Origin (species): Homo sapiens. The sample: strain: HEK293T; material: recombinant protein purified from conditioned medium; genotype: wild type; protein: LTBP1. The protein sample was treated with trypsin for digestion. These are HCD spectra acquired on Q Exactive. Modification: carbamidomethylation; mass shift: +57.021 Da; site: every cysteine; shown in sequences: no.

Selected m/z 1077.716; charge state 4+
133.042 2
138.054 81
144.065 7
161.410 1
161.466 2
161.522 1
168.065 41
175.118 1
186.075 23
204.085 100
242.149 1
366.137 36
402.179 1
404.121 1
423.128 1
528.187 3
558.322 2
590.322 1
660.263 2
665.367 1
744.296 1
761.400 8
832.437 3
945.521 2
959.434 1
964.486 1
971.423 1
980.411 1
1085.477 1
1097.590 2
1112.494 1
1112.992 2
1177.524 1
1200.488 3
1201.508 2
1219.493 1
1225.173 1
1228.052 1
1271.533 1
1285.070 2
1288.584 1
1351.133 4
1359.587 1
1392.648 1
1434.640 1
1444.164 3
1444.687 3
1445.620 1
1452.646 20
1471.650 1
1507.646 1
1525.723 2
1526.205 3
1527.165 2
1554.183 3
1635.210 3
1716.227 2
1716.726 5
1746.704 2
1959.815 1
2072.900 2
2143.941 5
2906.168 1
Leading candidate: no confident match